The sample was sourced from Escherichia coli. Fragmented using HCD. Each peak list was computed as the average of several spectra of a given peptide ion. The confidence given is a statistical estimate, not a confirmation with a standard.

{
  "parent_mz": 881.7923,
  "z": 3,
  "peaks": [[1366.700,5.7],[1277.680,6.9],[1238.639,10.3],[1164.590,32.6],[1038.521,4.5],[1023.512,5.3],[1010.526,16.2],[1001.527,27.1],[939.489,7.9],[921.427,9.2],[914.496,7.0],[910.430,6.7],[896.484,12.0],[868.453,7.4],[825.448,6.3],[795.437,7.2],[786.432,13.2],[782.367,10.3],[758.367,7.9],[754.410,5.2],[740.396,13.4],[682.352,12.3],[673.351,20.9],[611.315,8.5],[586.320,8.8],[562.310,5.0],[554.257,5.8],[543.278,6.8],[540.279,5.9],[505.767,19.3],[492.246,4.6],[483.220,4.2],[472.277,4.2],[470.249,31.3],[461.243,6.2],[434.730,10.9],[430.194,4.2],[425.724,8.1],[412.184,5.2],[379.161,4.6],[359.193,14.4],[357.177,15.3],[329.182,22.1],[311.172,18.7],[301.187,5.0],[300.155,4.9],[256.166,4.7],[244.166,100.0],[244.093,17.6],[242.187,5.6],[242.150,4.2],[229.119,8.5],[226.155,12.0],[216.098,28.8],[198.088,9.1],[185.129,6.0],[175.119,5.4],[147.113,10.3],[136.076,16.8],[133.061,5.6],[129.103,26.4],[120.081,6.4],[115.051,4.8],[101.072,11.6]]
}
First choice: [+43.0058]-ATLKPEGQAALDQLYSQLSNLDPK
Match confidence: very strong
Modified residues: carbamylation on the N-terminus | Chemical formula: C115H187N31O40 | Calculated monoisotopic mass: 2642.3552 Da | Matched intensity: 86% | Backbone bonds with an ion: 20 of 23 | From protein: Outer membrane protein A (ompA, P0A910) | Residues whose order the peaks leave open: K4-G7
Peak annotations: y1 +K at 147.113, y2 +P at 244.166, y3 +D at 359.193, y4 +L at 472.277, y5 +N at 586.320, y6 +S at 673.351, y7 +L at 786.432, y8 +Q at 914.496, y9 +S at 1001.527, y10 +Y at 1164.590, y11 +L at 1277.680, b1 +[+43.0058]-A at 115.051, b2 +T at 216.098, b3 +L at 329.182, b7 at 740.396, b8 +Q at 868.453, b8++ at 434.730, b9 +A at 939.489, b9++ at 470.249, b10 +A at 1010.526, b10++ at 505.767, b11++ +L at 562.310, b12 +D at 1238.639, b13 +Q at 1366.700, y1-H2O at 129.103, y2-H2O at 226.155, y8-H2O at 896.484, b2-H2O at 198.088, b3-H2O at 311.172, b8-H2O++ at 425.724, b9-H2O++ at 461.243, b12-NH3++ at 611.315, a3 at 301.187, internal-AL at 185.129, internal-LD at 229.119, internal-QL at 242.150, internal-LK at 242.187, internal-DQ at 244.093, internal-AAL at 256.166, internal-ALD at 300.155, internal-LDQ at 357.177, internal-YSQ at 379.161, internal-PEGQ at 412.184, internal-SNLD at 430.194, internal-PEGQA at 483.220, internal-QLYS at 492.246, internal-PEGQAA at 554.257, imm(Q) at 101.072, imm(Y) at 136.076